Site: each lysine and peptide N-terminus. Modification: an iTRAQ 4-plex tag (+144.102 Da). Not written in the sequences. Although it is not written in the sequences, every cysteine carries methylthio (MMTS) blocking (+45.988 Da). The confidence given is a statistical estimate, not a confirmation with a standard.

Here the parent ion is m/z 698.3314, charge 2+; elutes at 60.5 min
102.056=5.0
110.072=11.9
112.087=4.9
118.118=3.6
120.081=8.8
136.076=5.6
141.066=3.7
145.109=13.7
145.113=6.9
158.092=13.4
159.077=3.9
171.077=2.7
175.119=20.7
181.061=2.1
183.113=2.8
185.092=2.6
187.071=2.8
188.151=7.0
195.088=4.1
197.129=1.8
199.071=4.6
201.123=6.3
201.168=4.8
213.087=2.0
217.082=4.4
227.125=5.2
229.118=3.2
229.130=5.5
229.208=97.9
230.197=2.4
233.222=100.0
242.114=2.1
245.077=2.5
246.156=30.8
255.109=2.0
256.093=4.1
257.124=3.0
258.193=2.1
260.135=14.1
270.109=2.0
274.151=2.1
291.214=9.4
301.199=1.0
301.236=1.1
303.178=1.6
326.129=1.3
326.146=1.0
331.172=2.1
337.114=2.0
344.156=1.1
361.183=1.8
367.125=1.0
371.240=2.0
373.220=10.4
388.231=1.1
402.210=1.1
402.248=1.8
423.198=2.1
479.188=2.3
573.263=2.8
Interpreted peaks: y1 (175.12); y2 (246.16); y3 (361.18); b1 (258.19); b2 (373.22); y1-NH3 (158.09); y2-NH3 (229.13); y3-NH3 (344.16); a1 (230.20); immonium E (102.06); immonium R-NH3 (112.09); intact tag (145.11)
Candidates:
  LDLM(+15.99)DEGTDAR - 99%
Modifications: oxidation on M4
Chemical formula: C53[13C]3H94N15[15N]O23S
Precursor mass error: +0.9 ppm
Explained intensity: 24%
Bonds covered: 5 of 10
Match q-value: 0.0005
Residues whose order the peaks leave open: L3-T8

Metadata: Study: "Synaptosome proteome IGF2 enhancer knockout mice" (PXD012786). The sample material stems from Mus musculus. The proteins were cleaved with trypsin. Spectrometer: Q Exactive.